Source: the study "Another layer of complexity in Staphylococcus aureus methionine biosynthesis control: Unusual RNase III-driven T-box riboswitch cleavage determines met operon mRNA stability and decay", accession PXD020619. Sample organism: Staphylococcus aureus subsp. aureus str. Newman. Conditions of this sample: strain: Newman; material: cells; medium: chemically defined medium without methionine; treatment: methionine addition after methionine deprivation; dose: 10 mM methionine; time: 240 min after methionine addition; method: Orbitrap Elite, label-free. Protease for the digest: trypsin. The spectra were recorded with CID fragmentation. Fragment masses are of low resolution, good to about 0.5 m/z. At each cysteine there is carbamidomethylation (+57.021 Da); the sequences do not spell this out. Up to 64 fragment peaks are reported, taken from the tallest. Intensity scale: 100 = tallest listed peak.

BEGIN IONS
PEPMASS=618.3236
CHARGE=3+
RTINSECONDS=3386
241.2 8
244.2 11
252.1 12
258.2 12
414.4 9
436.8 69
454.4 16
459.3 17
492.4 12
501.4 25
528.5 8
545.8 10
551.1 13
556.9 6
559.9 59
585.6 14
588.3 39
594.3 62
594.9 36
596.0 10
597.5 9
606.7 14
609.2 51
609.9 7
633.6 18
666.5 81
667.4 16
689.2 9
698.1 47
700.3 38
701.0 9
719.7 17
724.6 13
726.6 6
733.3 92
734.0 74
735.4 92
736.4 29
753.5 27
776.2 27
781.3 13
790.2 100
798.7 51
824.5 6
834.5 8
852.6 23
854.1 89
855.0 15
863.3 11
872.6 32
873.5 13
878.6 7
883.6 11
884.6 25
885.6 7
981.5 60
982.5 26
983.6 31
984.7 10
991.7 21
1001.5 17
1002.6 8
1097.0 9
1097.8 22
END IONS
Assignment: TRPVPDSVEHFEALQK
Estimated confidence: 99%
Theoretical neutral mass: 1851.9479 Da; Error: +0.6 ppm; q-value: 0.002; Protein match: Dihydroorotase (pyrC, P65905); Location: 93-108; Precursor neutral mass: 1851.949 Da; Termini: one end was not made by the enzyme
Interpreted peaks: y4 (459.3), y5 (588.3), y6 (735.4), y7 (872.6), y7++ (436.8), y8 (1001.5), y8++ (501.4), y10++ (594.3), y12++ (700.3), y14++ (798.7), b2 (258.2), b4 (454.4), b6 (666.5), b7 (753.5), b8 (852.6), b9 (981.5), b10++ (559.9), b11++ (633.6), b12++ (698.1), b13++ (733.3), b14++ (790.2), b15++ (854.1), b2-NH3 (241.2), b8-H2O (834.5), b13-H2O++ (724.6), a8 (824.5), y9++ or b10-H2O++ (551.1), b6 isotope (667.4), y6 isotope (736.4), y7 isotope (873.5), b9 isotope (982.5), y8 isotope (1002.6)